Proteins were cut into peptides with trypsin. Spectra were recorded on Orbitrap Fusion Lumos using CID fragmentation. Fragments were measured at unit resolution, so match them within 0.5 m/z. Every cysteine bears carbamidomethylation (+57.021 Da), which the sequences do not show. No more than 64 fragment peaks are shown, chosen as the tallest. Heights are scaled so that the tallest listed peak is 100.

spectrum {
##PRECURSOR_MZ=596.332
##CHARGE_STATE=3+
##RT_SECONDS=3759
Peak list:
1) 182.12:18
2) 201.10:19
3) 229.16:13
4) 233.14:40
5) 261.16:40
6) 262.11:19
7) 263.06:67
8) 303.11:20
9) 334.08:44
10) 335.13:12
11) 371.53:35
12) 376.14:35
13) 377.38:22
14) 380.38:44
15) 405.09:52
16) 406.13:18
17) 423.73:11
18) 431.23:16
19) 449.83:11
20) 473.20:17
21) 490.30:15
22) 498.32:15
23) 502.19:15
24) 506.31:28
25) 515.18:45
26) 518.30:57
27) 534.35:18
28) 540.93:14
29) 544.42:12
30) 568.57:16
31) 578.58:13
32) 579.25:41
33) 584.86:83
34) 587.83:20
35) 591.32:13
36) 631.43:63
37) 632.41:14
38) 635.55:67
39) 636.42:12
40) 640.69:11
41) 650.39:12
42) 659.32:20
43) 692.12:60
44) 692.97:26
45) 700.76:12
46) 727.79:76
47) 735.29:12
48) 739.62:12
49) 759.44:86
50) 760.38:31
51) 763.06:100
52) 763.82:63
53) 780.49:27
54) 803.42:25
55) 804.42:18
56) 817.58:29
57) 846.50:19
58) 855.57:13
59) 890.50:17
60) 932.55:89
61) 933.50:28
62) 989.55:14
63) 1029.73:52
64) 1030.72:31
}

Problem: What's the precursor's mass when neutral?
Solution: Take the m/z, subtract 1.00728, multiply what remains by 3, and you get 1785.974 Da.

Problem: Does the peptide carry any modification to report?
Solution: Yes, record oxidation on M2.

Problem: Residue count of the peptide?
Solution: 16 residues long.

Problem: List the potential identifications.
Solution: DM[Oxidation]AALLKPQPAFDIIK, 99%

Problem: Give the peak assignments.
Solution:
803.42 y7
515.18 y9^2
579.25 y10^2
692.12 y12^2
727.79 y13^2
763.06 y14^2
263.06 b2
334.08 b3
405.09 b4
518.30 b5
631.43 b6
759.44 b7
380.38 b7^2
650.39 b12^2
490.30 a5
635.55 y5 or y11^2
406.13 b4+i
632.41 b6+i
760.38 b7+i

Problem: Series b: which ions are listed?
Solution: b2, b3, b4, b5, b6, b7 and b12.

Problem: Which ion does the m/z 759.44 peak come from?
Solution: m/z: 759.44 | Ion: b7 | Description: the first 7 residues (DMAALLK), charge 1+